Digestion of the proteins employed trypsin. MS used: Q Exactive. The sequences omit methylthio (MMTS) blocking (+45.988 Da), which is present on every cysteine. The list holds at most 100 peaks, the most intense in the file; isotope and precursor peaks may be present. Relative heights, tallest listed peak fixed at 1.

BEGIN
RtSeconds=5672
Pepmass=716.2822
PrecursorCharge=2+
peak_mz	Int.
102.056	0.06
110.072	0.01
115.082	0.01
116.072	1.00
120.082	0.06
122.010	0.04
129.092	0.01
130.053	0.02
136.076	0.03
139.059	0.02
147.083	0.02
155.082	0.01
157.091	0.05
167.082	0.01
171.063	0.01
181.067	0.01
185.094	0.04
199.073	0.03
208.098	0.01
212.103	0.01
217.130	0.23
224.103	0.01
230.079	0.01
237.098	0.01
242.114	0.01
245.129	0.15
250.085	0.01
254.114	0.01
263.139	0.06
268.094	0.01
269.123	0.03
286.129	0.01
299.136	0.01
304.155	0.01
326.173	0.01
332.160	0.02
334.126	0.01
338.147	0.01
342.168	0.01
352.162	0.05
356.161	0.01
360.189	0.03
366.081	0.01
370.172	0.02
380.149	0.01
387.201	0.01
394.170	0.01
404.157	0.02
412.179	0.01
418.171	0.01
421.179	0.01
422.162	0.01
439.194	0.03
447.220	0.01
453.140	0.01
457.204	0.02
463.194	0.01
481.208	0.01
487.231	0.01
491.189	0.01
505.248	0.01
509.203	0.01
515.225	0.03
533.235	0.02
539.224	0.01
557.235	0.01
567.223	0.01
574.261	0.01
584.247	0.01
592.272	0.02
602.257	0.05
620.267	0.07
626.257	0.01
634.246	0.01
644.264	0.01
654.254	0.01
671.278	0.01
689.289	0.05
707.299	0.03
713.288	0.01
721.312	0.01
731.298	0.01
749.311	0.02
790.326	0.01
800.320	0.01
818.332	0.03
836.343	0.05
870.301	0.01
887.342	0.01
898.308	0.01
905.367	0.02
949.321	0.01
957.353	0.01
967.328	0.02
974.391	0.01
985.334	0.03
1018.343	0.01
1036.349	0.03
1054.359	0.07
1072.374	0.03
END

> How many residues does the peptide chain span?
14 residues in total.

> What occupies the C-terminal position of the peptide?
Proline, symbol P.

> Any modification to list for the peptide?
No.

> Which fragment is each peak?
116.072 is y1 +P | 263.139 is y2 +F | 360.189 is y3 +P | 447.220 is y4 +S | 185.094 is b2 +SP | 242.114 is b3 +G | 299.136 is b4 +G | 356.161 is b5 +G | 457.204 is b6 +T | 620.267 is b7 +Y | 707.299 is b8 +S | 836.343 is b9 +E | 985.334 is b10 +C | 1072.374 is b11 +S | 245.129 is y2-18 | 957.353 is y8-18 | 167.082 is b2-18 | 224.103 is b3-18 | 338.147 is b5-18 | 439.194 is b6-18 | 602.257 is b7-18 | 689.289 is b8-18 | 818.332 is b9-18 | 967.328 is b10-18 | 1054.359 is b11-18 | 592.272 is a7 | 155.082 is internal PG | 212.103 is internal PGG | 269.123 is internal PGGG | 332.160 is internal SPF | 366.081 is internal SEC | 370.172 is internal PGGGT | 380.149 is internal YSE | 533.235 is internal PGGGTY | 102.056 is imm. E | 120.082 is imm. F | 136.076 is imm. Y

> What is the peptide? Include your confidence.
1. SPGGGTYSECSPFP - 99%

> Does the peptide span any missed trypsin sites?
The peptide contains none.

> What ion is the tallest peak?
At m/z 116.072 the ion is y1, which denotes the last residue (P), charge 1+.